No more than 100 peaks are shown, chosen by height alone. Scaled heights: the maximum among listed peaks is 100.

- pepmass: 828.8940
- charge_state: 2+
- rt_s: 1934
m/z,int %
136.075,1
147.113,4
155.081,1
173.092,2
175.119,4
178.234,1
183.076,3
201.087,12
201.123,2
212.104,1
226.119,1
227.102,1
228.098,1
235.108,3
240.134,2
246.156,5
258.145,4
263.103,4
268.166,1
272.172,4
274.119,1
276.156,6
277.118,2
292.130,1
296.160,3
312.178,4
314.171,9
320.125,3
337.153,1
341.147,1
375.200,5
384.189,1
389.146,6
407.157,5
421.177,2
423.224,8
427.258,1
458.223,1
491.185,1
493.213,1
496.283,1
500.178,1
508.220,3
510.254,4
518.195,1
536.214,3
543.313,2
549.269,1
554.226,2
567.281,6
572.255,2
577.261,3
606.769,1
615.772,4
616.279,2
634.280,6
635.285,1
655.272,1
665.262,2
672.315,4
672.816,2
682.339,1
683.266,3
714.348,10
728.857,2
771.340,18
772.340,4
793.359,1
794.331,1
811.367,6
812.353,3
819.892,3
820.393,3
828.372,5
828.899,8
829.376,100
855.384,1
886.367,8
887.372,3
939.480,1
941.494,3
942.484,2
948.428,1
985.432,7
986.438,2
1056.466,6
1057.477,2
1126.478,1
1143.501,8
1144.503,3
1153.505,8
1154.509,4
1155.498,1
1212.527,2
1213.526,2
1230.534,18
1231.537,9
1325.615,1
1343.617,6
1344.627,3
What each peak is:
a2 173.092
y1 175.119
b2-H2O 183.076
b2 201.087
internal-LS 201.123
internal-SAV-H2O 240.134
y2 246.156
internal-SAV 258.145
b3-H2O 296.160
b3 314.171
y3 375.200
b4 427.258
b5-H2O 496.283
y11²⁺ 572.255
y5 577.261
y12-H2O²⁺ 606.769
y12²⁺ 615.772
y12²⁺ isotope 616.279
y6 634.280
y6 isotope 635.285
y13²⁺ 672.315
y13²⁺ isotope 672.816
y14²⁺ 728.857
y7 771.340
y7 isotope 772.340
prec-H2O²⁺ 819.892
prec-H2O²⁺ isotope 820.393
prec²⁺ 828.899
y8 886.367
y8 isotope 887.372
y9 985.432
y9 isotope 986.438
y10 1056.466
y10 isotope 1057.477
y11-NH3 1126.478
y11 1143.501
y11 isotope 1144.503
y12-H2O 1212.527
y12-H2O isotope 1213.526
y12 1230.534
y12 isotope 1231.537
y13-H2O 1325.615
y13 1343.617
y13 isotope 1344.627
Top hit: EALLSSAVDHGSDEAR
Match confidence: very high, 99%
Modifications: none | Chemical formula: C67H109N21O28 | Calculated mass: 1655.7751 Da | Precursor mass error: -1.0 ppm | Matched intensity: 44% | Protein: T-complex protein 1 subunit beta (Cct2, P80314) | Taxon: Mus musculus | Precursor neutral mass: 1655.773 Da | Order not shown by the fragments: E1-A2, S12-D13

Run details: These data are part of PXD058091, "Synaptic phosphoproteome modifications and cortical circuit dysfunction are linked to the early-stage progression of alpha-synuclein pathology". The analysed material came from Mus musculus. Mice were injected in the cortex or striatum with mouse alpha-synuclein preformed fibrils (PFFs) or monomeric alpha-synuclein as control to model early synucleinopathy. Phosphoproteomics of sensorimotor cortex homogenates 3 months post-injection compares PFF- versus monomer-injected animals for each injection site. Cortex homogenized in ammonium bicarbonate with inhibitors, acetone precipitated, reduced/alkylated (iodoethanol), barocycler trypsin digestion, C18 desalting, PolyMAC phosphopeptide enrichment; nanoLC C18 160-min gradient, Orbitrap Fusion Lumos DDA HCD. Proteins were subjected to digestion with trypsin. Note that the data were acquired on Orbitrap Fusion Lumos with HCD fragmentation.